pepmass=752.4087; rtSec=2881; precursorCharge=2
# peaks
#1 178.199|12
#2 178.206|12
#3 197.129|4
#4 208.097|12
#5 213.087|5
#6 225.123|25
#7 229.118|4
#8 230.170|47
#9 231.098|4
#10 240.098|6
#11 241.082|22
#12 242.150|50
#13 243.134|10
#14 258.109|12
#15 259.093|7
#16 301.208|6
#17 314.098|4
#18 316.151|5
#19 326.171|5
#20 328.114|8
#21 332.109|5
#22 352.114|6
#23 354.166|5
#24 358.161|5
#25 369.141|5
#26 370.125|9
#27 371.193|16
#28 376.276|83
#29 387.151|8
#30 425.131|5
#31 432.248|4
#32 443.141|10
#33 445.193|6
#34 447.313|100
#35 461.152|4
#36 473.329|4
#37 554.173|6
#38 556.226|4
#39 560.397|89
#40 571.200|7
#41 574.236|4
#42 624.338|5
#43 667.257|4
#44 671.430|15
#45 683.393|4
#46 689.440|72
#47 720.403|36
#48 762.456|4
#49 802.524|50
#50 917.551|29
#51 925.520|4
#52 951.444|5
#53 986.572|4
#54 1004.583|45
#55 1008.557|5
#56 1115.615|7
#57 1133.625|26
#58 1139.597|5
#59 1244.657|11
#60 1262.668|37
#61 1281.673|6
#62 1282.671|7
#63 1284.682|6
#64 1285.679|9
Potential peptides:
* LQEESDLELAK[TMT6plex] - 99%
Modifications: a TMT 6/10/11-plex tag on K11
Mass error: -0.2 ppm
Bonds covered: 9 of 10
Measured neutral mass: 1502.803 Da
Order not fixed by the main ion series: L1-Q2
Marked peaks:
b2-NH3	225.123
DL internal	229.118
tag ion	230.170
EE-CO internal	231.098
QE-H2O internal	240.098
EE-H2O internal	241.082
b2	242.150
LE internal	243.134
QE internal	258.109
EE internal	259.093
ESD-H2O internal	314.098
SDL internal	316.151
ESD internal	332.109
b3-NH3	354.166
DLE internal	358.161
QEE-H2O internal	369.141
b3	371.193
y1	376.276
QEE internal	387.151
ESDL internal	445.193
y2	447.313
EESD internal	461.152
y3	560.397
y4-H2O	671.430
y4	689.440
y5	802.524
y6	917.551
y7-H2O	986.572
y7	1004.583
y8-H2O	1115.615
y8	1133.625
y9-H2O	1244.657
y9	1262.668

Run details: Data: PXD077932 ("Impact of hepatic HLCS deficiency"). The analysed material came from Mus musculus. Peptides were produced with trypsin as the protease. The instrument in this experiment was Orbitrap Fusion Lumos; ions were fragmented by HCD.